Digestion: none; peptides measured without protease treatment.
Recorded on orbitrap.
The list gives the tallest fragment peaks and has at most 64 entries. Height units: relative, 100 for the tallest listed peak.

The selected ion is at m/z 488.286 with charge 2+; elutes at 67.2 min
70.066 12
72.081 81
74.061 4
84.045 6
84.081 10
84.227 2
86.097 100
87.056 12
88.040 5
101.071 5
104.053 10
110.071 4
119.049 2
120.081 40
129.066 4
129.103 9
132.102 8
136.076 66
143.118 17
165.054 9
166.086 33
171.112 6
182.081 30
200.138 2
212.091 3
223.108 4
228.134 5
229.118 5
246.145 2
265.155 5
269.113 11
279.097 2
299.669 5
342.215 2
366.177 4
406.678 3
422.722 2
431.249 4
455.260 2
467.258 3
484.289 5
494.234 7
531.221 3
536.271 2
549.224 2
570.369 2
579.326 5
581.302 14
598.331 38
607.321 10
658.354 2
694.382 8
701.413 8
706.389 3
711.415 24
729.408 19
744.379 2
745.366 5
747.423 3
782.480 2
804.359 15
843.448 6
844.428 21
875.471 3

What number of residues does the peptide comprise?
A total of 8 residues.

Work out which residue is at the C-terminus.
F = phenylalanine.

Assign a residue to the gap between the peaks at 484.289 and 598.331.
Difference 114.042, in line with asparagine (N) (residue mass 114.043).

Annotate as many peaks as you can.
72.081 (V immonium), 84.045 (Q-NH3 immonium), 84.081 (K-NH3 immonium), 86.097 (L/I immonium), 87.056 (N immonium), 101.071 (Q immonium), 120.081 (F immonium), 166.086 (y1+), 200.138 (int. QV-CO), 228.134 (int. QV), 265.155 (y2+), 299.669 (b5++), 455.260 (int. VQNL), 467.258 (b4-NH3+), 484.289 (b4+), 581.302 (b5-NH3+), 598.331 (b5+), 694.382 (b6-NH3+), 711.415 (b6+)

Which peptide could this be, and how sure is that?
KQVQNLVF (strong)

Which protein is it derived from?
Elongator complex protein 2 (ELP2, Q6IA86), residues 605 to 612.

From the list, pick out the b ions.
b4, b5 and b6.

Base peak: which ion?
That peak, m/z 86.097, is L/I immonium: the immonium ion of leucine or isoleucine.